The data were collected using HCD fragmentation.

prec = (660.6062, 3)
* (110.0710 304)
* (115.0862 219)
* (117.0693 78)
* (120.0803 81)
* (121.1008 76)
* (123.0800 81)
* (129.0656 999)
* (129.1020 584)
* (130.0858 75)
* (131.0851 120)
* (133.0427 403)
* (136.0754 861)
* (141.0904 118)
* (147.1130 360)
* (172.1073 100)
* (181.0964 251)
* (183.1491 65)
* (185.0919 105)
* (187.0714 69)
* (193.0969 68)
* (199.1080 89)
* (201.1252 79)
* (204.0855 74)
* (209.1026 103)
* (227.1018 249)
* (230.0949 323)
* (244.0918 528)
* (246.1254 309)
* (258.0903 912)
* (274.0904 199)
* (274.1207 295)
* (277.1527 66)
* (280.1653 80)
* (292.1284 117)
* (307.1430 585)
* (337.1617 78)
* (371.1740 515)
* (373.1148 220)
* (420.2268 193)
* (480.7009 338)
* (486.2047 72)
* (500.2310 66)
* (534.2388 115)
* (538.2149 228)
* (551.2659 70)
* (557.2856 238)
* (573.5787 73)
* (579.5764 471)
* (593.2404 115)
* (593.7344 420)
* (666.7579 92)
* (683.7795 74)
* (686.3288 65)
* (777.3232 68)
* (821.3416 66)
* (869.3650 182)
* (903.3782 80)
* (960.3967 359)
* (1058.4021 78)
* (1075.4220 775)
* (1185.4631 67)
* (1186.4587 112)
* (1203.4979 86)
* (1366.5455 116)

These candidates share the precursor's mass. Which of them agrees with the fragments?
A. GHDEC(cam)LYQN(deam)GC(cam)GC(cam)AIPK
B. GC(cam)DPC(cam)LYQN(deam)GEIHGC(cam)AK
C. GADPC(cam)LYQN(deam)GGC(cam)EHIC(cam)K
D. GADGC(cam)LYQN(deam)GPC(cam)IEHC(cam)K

C; GADPC(cam)LYQN(deam)GGC(cam)EHIC(cam)K.

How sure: very high, 99%
Marked peaks: y1 at 147.1130, y2 at 307.1430, y3 at 420.2268, y4 at 557.2856, y5 at 686.3288, y7 at 903.3782, y8 at 960.3967, y8++ at 480.7009, y9 at 1075.4220, y9++ at 538.2149, y10 at 1203.4979, y11 at 1366.5455, y11++ at 683.7795, y14+++ at 579.5764, b2 at 129.0656, b3 at 244.0918, b7 at 777.3232, y1-H2O at 129.1020, y1-NH3 at 130.0858, y9-NH3 at 1058.4021, y10-H2O at 1185.4631, y10-NH3 at 1186.4587, y10-H2O++ at 593.2404, y10-NH3++ at 593.7344, internal AD at 187.0714, internal PC(cam)-CO at 230.0949, internal C(cam)L-CO at 246.1254, internal PC(cam) at 258.0903, internal C(cam)L at 274.1207, internal LY at 277.1527, internal YQ at 292.1284, internal PC(cam)L at 371.1740, internal DPC(cam) at 373.1148, internal PC(cam)LY at 534.2388, immonium H at 110.0710, immonium C(cam) at 133.0427, immonium Y at 136.0754